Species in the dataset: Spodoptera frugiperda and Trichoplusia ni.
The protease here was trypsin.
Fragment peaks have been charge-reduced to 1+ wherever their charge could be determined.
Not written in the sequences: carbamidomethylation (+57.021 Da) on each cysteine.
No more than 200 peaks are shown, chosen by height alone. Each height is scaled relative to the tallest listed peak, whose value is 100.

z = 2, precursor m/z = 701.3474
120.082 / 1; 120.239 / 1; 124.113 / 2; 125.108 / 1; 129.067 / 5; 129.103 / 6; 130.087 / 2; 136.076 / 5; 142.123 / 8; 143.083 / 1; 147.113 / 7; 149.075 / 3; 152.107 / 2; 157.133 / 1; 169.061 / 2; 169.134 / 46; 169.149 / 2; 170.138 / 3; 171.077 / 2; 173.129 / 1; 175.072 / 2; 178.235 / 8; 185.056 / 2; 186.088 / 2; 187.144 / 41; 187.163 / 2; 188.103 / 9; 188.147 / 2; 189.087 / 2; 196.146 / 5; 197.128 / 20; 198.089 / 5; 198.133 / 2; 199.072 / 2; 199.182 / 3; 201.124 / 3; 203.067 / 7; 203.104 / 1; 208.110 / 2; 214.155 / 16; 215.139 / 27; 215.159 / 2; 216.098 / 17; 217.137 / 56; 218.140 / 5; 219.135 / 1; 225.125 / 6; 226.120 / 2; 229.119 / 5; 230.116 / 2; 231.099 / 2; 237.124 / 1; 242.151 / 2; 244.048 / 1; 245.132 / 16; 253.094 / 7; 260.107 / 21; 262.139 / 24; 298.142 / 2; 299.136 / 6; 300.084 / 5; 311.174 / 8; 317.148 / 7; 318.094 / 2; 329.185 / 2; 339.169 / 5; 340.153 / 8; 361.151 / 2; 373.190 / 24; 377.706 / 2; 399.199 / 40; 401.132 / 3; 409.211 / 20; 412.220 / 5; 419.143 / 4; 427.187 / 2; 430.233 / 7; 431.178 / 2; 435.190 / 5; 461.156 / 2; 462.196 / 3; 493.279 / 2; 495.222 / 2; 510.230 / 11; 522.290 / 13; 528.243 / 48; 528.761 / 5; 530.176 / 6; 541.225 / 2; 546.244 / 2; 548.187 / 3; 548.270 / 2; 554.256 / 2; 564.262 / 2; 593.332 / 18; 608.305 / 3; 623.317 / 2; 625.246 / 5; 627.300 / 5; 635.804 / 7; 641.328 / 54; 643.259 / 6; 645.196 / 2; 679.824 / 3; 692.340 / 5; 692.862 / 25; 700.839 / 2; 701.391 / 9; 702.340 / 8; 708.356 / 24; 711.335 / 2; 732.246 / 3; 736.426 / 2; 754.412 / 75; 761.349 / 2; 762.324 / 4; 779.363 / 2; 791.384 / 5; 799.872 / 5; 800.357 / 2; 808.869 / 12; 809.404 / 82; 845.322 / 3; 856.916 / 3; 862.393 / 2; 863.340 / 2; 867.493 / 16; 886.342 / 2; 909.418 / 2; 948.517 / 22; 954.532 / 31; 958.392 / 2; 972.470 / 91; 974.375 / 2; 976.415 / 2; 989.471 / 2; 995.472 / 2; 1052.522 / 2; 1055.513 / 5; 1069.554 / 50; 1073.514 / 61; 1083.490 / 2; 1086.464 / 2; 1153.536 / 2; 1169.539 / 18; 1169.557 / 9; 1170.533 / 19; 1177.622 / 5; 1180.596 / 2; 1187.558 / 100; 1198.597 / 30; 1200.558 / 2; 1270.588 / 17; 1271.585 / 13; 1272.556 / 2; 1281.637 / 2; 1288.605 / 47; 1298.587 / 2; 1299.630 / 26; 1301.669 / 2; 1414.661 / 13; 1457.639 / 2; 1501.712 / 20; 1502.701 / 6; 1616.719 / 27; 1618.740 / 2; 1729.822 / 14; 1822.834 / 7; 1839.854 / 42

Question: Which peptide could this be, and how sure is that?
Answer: ITNTYTDALFDK
Estimated confidence: 99%

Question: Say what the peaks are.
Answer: 120.082 [F immonium]; 129.103 [y1-H2O]; 130.087 [y1-NH3]; 136.076 [Y immonium]; 147.113 [y1]; 187.144 [a2]; 188.103 [internal TN-CO]; 188.147 [a2 M+1]; 197.128 [b2-H2O]; 198.089 [internal TN-H2O]; 198.133 [b2-H2O M+1]; 215.139 [b2]; 216.098 [internal TN]; 262.139 [y2]; 299.136 [internal TNT-H2O]; 311.174 [b3-H2O]; 317.148 [internal TNT]; 329.185 [b3]; 409.211 [y3]; 412.220 [b4-H2O]; 430.233 [b4]; 522.290 [y4]; 593.332 [y5]; 635.804 [y11-H2O²⁺]; 692.340 [p-H2O²⁺]; 708.356 [y6]; 809.404 [y7]; 862.393 [b8-H2O]; 972.470 [y8]; 1055.513 [y9-H2O]; 1073.514 [y9]; 1169.539 [y10-H2O]; 1170.533 [y10-NH3]; 1187.558 [y10]; 1270.588 [y11-H2O]; 1271.585 [y11-H2O M+1]; 1288.605 [y11]

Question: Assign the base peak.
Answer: That's y10 at m/z 1187.558, in other words the last 10 residues (NTYTDALFDK), charge 1+.

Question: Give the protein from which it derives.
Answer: Protein farnesyltransferase subunit beta (SFRICE_007341, A0A2H1WZI3, Spodoptera frugiperda), residues 196 to 207; number of other genes with the same peptide: 2.

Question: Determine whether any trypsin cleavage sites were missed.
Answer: Zero missed sites.